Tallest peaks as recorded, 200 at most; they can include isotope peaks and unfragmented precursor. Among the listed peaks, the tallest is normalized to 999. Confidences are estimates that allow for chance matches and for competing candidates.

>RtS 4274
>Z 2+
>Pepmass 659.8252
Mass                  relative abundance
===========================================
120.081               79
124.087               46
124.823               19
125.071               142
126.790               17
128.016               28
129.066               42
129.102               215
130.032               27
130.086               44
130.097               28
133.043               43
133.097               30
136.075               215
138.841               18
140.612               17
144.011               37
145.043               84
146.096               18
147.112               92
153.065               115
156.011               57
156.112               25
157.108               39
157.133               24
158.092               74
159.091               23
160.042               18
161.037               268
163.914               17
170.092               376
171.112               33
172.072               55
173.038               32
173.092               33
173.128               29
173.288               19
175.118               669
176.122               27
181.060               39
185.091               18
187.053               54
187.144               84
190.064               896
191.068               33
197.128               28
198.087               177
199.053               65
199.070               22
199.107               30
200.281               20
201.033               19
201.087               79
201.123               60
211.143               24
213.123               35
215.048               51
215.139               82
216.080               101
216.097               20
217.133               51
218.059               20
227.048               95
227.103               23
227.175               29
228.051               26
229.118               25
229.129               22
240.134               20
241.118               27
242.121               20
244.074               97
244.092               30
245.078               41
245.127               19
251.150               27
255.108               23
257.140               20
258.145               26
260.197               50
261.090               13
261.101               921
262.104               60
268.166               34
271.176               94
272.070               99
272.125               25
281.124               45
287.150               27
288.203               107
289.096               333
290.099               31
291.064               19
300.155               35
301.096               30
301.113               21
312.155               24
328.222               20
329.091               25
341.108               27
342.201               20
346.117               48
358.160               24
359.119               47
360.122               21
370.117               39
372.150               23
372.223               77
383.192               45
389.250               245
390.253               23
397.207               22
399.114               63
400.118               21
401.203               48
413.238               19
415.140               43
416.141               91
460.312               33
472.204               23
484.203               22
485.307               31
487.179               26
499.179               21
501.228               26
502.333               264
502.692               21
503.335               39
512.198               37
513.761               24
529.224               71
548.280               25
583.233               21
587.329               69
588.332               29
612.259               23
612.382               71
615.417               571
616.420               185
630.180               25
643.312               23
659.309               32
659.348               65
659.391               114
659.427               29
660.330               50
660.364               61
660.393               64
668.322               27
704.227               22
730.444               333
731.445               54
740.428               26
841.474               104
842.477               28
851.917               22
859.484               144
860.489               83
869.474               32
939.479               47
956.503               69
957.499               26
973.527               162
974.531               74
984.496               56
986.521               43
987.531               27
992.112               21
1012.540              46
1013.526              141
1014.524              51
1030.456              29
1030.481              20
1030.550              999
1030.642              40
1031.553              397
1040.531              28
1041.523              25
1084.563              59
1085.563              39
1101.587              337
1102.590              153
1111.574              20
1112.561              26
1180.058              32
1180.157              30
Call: (+57.02)-C(+57.02)AGNEDIITLR
Conf.: moderate
Precursor neutral mass: 1317.636 Da
Explained peaks:
129.066,internal AG
133.043,imm C(cam)
157.108,y(1)-18
158.092,y(1)-17
172.072,internal GN
175.118,y(1)
176.122,y(1) iso1
187.144,internal IT-28
190.064,a(1)
191.068,a(1) iso1
197.128,internal IT-18
201.123,internal DI-28
215.139,internal IT
216.097,internal NE-28
218.059,b(1)
227.175,internal II
229.118,internal DI
244.092,internal NE
245.078,internal ED
261.101,a(2)
262.104,a(2) iso1
271.176,y(2)-17
288.203,y(2)
289.096,b(2)
290.099,b(2) iso1
301.113,internal GNE
328.222,internal IIT
341.108,internal NED-18
342.201,internal DII
346.117,b(3)
358.160,internal EDI
359.119,internal NED
360.122,internal NED iso1
372.150,internal AGNE
372.223,y(3)-17
389.250,y(3)
390.253,y(3) iso1
416.141,internal GNED
472.204,internal NEDI
485.307,y(4)-17
502.333,y(4)
503.335,y(4) iso1
615.417,y(5)
616.420,y(5) iso1
704.227,b(6)
730.444,y(6)
731.445,y(6) iso1
841.474,y(7)-18
842.477,y(7)-18 iso1
859.484,y(7)
860.489,y(7) iso1
956.503,y(8)-17
957.499,y(8)-17 iso1
973.527,y(8)
974.531,y(8) iso1
1012.540,y(9)-18
1013.526,y(9)-17
1014.524,y(9)-17 iso1
1030.550,y(9)
1031.553,y(9) iso1
1084.563,y(10)-17
1085.563,y(10)-17 iso1
1101.587,y(10)
1102.590,y(10) iso1

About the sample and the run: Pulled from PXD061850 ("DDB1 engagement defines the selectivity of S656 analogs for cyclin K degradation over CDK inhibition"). Organism(s): Homo sapiens. The study characterises S656, a molecular glue degrader that drives CRL4-dependent degradation of cyclin K, found in a phenotypic screen of primary acute myeloid leukemia specimens. Whole-proteome mass spectrometry compared OCI-AML5 cells treated for 5 hours with 8 µM S656 or DMSO vehicle in biological triplicate. Sample conditions: strain: OCI-AML5; material: cells. The proteins were cleaved with trypsin. The instrument in this experiment was Q Exactive HF; ions were fragmented by HCD.